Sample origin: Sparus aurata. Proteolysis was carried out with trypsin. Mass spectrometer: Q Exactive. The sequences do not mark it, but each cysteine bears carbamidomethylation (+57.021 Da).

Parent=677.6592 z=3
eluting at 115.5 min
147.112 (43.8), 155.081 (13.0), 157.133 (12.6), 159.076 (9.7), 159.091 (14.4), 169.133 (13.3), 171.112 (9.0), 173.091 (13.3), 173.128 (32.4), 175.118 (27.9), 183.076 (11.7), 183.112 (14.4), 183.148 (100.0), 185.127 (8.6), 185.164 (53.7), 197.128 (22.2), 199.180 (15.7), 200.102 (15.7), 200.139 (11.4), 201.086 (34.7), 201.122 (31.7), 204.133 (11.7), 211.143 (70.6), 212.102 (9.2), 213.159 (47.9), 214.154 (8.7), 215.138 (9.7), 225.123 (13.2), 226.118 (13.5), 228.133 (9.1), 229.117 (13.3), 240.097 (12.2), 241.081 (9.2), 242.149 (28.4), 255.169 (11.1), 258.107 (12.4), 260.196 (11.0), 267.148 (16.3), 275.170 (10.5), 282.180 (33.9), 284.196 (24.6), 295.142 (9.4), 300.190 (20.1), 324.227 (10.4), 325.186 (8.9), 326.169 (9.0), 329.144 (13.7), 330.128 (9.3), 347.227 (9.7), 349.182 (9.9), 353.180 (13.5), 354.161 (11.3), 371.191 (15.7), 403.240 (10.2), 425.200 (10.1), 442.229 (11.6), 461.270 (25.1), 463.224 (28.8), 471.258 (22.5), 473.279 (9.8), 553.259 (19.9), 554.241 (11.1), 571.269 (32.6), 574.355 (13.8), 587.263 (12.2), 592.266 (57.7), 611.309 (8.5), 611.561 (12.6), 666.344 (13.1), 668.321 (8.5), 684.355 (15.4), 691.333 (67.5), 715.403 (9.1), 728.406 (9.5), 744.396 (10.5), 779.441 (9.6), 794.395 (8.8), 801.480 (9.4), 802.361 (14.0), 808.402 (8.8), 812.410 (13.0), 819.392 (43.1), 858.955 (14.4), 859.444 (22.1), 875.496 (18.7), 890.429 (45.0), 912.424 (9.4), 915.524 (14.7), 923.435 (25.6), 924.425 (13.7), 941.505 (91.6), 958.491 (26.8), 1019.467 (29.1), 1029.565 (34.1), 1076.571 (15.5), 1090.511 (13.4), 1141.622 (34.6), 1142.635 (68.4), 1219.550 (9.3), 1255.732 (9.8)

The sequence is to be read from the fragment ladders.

Since the precursor at m/z 677.6592 has charge 3+, its neutral mass is 2029.956 Da.

y series (read from the C-terminus; start 19.018, water plus a proton):
y1 175.118: +156.100 = R
y3 349.182: +174.064 = maybe S + S
y4 463.224: +114.042 = N
y5 592.266: +129.042 = E
y6 691.333: +99.067 = V
y7 819.392: +128.059 = Q
y8 890.429: +71.037 = A
y9 1019.467: +129.038 = E
y10 1090.511: +71.044 = A
y11 1219.550: +129.039 = E
The whole peptide (MH+) lies 811.41 above the last y ion, matching a stretch of undetermined residues

Reading from the N-terminal end, the b series starts at a proton (1.007):
b2 242.149: +241.142 = possibly L/I + Q
b3 371.191: +129.042 = E
b4 442.229: +71.038 = A
b5 571.269: +129.040 = E
b6 684.355: +113.086 = L/I
b7 812.410: +128.055 = Q

Putting the steps together: (241.142 Da)EAELQEAEAQVEN(174.064 Da)R. This is not a full sequence. Mass does not tell L from I, so L stands for either.

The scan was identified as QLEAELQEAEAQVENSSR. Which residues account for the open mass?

- QL: calculated 241.143, observed 241.142
- SS: calculated 174.064, observed 174.064
Calculated mass 2029.955 Da; observed 2029.956 Da.

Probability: 99%
Annotated peaks: y1 (175.12) | y3 (349.18) | y4 (463.22) | y5 (592.27) | y6 (691.33) | y7 (819.39) | y8 (890.43) | y9 (1019.47) | y10 (1090.51) | y11 (1219.55) | b2 (242.15) | b3 (371.19) | b4 (442.23) | b5 (571.27) | b6 (684.36) | b7 (812.41) | y7-NH3 (802.36) | b2-NH3 (225.12) | b3-H2O (353.18) | b3-NH3 (354.16) | b4-NH3 (425.20) | b5-H2O (553.26) | b5-NH3 (554.24) | b6-H2O (666.34) | b7-H2O (794.40) | b8-H2O (923.44) | b8-NH3 (924.43) | a2 (214.15) | internal QEA (329.14) | internal EAE (330.13)